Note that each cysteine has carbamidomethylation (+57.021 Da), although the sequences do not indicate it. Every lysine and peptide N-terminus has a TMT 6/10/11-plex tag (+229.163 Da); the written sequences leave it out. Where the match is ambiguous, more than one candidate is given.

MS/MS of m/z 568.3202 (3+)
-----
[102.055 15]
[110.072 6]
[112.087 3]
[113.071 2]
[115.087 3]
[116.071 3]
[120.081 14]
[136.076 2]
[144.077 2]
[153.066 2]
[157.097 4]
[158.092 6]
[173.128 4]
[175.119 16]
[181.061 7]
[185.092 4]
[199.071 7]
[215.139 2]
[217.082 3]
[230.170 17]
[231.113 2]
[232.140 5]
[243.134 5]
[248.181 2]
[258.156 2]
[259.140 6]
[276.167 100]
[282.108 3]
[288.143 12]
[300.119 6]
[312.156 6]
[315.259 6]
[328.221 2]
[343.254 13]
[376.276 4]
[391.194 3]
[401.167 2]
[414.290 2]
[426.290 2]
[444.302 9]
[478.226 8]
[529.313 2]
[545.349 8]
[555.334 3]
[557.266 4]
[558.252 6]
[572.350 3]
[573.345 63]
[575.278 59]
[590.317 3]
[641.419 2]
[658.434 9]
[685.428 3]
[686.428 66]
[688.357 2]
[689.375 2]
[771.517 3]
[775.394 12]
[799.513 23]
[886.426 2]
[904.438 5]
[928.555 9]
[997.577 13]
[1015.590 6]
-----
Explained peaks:
y1	175.119
y2	276.167
y3	391.194
y4	478.226
y5	575.278
y5++	288.143
y6	688.357
y7	775.394
y8	904.438
b1	343.254
b2	444.302
b3	573.345
b4	686.428
b5	799.513
b6	928.555
b7	1015.590
y1-NH3	158.092
y2-H2O	258.156
y2-NH3	259.140
y5-H2O	557.266
y5-NH3	558.252
y8-H2O	886.426
b2-H2O	426.290
b3-H2O	555.334
b7-H2O	997.577
a1	315.259
a3	545.349
a4	658.434
a5	771.517
int PS-CO	157.097
int PS	185.092
int ES-H2O	199.071
int EL-CO	215.139
int ES	217.082
int EL	243.134
int PSD-H2O	282.108
int PSD	300.119
int PSDT	401.167
immonium E	102.055
immonium R-NH3	112.087
intact tag	230.170
Call: ITELLESLPSDTR
Posterior probability: 99%
Mods: only the fixed ones; Molecular formula: C71[13C]4H128N17[15N]O26; Theoretical neutral mass: 1701.9352 Da; Mass error: +2.1 ppm; Bond coverage: 12 of 12; Protein: Serpin family G member 1 (SERPING1, A0A8P0NZC4); Residues the ladder does not order: none

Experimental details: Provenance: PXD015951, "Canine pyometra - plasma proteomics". The biological material was derived from Canis lupus familiaris. Cleaved with trypsin. The data come from Q Exactive Plus.